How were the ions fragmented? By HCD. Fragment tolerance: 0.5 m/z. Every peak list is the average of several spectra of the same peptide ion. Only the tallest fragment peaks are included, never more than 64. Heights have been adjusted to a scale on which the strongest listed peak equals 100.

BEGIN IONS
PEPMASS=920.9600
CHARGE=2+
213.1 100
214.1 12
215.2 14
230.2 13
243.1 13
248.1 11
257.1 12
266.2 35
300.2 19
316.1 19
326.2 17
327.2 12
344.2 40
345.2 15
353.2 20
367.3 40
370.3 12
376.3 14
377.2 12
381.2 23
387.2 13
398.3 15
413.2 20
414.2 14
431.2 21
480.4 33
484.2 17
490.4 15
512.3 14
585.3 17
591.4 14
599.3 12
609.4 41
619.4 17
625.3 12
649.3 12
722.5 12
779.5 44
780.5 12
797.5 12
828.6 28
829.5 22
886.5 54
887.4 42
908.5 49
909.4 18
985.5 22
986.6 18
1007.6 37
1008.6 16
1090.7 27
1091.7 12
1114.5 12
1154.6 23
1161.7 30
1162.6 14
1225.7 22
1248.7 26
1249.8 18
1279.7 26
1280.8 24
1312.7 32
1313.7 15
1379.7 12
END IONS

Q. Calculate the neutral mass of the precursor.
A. The expression (m/z − 1.00728) × 2 evaluates to 1839.905 Da.

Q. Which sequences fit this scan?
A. ANPDMSAM(ox)VEGIELTL(+6)K, near certain

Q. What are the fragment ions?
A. y2-18 (248.1); y2 (266.2); y3 (367.3); a4 (370.3); b4-17 (381.2); b4 (398.3); y4 (480.4); b5-17 (512.3); y5-18 (591.4); y5 (609.4); y6 or y13(2+) (722.5); y7 (779.5); y7 iso1 (780.5); y15(2+) (828.6); y8 (908.5); y8 iso1 (909.4); y9 (1007.6); y9 iso1 (1008.6); y10 (1154.6); y11 (1225.7); y12 (1312.7); y12 iso1 (1313.7)

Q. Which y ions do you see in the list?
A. y2, y3, y4, y5, y7, y8, y9, y10, y11, y12 and y15.

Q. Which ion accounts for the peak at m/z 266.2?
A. The signal at m/z 266.2 corresponds to y2, namely the last 2 residues (LK), charge 1+.

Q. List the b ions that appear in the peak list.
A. b4.

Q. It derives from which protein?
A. Protein GrpE (grpE, P09372), residues 112 to 128.